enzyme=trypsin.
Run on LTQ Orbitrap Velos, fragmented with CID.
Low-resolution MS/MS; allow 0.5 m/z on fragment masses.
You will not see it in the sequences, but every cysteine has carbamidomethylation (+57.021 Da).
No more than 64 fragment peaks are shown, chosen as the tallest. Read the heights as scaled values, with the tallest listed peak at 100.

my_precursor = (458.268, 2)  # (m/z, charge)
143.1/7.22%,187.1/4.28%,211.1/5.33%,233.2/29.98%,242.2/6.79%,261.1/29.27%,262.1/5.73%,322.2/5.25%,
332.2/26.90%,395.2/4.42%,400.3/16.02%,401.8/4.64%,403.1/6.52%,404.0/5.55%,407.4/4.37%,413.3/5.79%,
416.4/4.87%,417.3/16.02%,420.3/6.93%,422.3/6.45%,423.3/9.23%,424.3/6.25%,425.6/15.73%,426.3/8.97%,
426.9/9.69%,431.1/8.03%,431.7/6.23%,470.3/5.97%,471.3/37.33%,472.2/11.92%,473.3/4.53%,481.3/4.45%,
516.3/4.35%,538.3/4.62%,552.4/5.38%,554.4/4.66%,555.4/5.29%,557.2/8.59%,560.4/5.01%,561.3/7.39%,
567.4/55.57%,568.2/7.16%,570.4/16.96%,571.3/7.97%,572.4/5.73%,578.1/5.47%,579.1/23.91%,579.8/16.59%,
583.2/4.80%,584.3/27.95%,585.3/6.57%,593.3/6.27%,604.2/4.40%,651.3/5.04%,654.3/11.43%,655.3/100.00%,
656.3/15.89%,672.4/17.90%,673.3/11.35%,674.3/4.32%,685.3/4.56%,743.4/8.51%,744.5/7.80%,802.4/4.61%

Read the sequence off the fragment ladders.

The precursor at m/z 458.268, charge 2+, has a neutral mass of 914.521 Da.

y ladder from the C-terminus, baseline water + proton = 19.018:
y? 400.3: +381.3 = a gap, not read here
y? 471.3: +71.0 = A
y? 584.3: +113.0 = L/I
y? 655.3: +71.0 = A
y? 802.4: +147.1 = F
Subtract the last y ion from the whole peptide (MH+): 113.1 = L/I

b series, read from the N-terminus, starting from a proton (1.007):
b2 261.1: +260.1 = a gap that may be E + M, or F + L/I, or L/I + M(+15.99), or P + Y (this step gives no order)
b3 332.2: +71.1 = A
b5 516.3: +184.1 = a gap that may be A + L/I, or P + S (this step gives no order)
From the end of the b ladder to the whole peptide (MH+, less water): 381.2 = a gap, not read here

From these steps alone: LFALA(381.3 Da). Any L could be I.

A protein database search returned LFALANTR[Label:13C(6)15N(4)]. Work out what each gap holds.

NTR[Label:13C(6)15N(4)] weighs 381.200, for the gap of 381.3.
The whole peptide comes to 914.521 Da, against 914.521 measured.

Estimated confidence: very strong
Annotation: 233.2 (a2); 261.1 (b2); 332.2 (b3); 400.3 (y3); 417.3 (a4); 471.3 (y4); 472.2 (y4 iso1); 516.3 (b5); 567.4 (y5-NH3); 568.2 (y5-NH3 iso1); 584.3 (y5); 585.3 (y5 iso1); 655.3 (y6); 656.3 (y6 iso1); 802.4 (y7)